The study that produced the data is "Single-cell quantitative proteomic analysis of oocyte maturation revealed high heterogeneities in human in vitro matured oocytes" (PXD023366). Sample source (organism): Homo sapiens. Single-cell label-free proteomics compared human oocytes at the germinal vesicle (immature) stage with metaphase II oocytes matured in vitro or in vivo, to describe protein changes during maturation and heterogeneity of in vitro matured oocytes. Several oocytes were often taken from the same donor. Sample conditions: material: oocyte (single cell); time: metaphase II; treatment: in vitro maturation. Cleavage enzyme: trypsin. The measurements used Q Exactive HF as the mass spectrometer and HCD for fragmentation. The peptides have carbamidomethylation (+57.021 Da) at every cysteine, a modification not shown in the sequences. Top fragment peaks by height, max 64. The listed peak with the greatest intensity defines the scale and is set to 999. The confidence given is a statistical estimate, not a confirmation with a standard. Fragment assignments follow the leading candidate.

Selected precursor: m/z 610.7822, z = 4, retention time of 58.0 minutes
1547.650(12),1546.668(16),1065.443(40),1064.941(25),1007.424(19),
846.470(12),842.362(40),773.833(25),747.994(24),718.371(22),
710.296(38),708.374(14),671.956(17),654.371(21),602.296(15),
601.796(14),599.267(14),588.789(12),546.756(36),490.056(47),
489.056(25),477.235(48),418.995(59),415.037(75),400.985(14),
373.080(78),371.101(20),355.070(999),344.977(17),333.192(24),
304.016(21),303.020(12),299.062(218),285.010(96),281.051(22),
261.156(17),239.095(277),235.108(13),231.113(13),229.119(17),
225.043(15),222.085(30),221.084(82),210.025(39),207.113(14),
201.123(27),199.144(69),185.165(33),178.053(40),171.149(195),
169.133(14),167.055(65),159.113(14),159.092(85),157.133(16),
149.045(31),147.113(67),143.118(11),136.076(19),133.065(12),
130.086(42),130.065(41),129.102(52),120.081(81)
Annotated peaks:
- 147.113: y1
- 333.192: y2
- 477.235: y6 2+
- 599.267: y8 2+
- 1546.668: y11
- 773.833: y11 2+
- 842.362: y12 2+
- 1007.424: y15 2+
- 671.956: y15 3+
- 1064.941: y16 2+
- 710.296: y16 3+
- 747.994: y17 3+
- 199.144: b2
- 129.102: y1-H2O
- 130.086: y1-NH3
- 171.149: a2
- 120.081: Imm-F
- 136.076: Imm-Y
- 159.092: Imm-W
- 1065.443: y16 2+ iso1
Hits:
1. VVIDGSWHSFDEDDRYWWK (0.99)
Modified residues: none
Share of listed intensity explained: 26%
Taxon: Homo sapiens
Measured neutral mass: 2439.100 Da
Residues the ladder does not order: G5-W7, S9-D11, E12-D13, D14-W17